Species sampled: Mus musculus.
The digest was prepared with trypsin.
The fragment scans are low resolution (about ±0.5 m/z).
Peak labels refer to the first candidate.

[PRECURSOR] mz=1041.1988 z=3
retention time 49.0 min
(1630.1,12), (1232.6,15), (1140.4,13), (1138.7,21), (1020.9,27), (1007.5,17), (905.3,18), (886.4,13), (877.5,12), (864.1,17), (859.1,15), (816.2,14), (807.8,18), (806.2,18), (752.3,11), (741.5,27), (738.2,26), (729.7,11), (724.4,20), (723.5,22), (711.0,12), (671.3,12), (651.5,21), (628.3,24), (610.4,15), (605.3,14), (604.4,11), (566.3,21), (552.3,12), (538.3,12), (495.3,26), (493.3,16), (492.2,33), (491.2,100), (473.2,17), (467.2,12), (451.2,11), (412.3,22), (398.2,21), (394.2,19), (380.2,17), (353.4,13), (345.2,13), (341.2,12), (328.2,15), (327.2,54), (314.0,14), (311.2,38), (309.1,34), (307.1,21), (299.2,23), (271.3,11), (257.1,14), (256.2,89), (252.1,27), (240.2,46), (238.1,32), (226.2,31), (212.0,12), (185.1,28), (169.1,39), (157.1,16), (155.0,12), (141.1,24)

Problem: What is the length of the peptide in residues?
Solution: Number of residues: 33.

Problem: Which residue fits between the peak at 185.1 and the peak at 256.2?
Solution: The match is alanine (A): gap 71.1, residue mass 71.0.

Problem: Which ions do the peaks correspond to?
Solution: 157.1: a2 | 185.1: b2 | 238.1: b3-H2O | 256.2: b3 | 299.2: a4 | 307.1: y2 | 309.1: b4-H2O | 327.2: b4 | 353.4: y6 2+ | 394.2: y3 | 398.2: b10 2+ | 473.2: y4-H2O | 491.2: y4 | 492.2: y4 iso1 | 495.3: b6 | 538.3: a7 | 566.3: b7 | 604.4: y5 | 877.5: y8 | 886.4: y17 2+ | 1020.9: y20 2+ | 1232.6: b15-H2O

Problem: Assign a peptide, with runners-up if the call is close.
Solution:
1. SPAAPAAASASLSPATAAPQTAPKEATTIPSC[+57.0215]K - 0.99